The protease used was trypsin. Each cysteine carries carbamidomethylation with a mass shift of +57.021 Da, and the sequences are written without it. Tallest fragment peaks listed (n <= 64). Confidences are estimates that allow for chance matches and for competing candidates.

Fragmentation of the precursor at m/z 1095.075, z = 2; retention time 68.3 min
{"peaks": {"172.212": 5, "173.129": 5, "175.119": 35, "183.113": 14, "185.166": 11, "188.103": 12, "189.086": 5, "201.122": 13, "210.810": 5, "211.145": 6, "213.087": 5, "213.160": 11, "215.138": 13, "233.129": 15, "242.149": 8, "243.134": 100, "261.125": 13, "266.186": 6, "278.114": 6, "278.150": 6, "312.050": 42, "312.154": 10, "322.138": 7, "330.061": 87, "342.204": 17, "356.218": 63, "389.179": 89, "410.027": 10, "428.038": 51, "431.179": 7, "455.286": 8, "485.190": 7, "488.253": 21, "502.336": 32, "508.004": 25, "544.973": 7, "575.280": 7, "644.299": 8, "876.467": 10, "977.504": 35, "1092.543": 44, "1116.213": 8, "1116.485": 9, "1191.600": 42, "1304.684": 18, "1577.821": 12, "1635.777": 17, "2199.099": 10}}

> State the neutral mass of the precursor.
Computed: 2188.135 Da. Method: (m/z − 1.00728) × 2.

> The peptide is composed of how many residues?
The peptide has 19 residues.

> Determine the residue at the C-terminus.
R = arginine.

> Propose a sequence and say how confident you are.
IEIVVTDDIVDTCVDTIIR (secure)

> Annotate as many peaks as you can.
173.129  internal VT-28
175.119  y1
183.113  internal VT-18
185.166  internal IV-28
201.122  internal VT
213.160  internal IV
215.138  a2
243.134  b2
342.204  internal EIV
356.218  b3
431.179  internal VTDD
455.286  b4
502.336  y4
876.467  y7
977.504  y8
1092.543  y9
1191.600  y10
1304.684  y11
1635.777  y14

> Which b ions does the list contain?
b2, b3 and b4.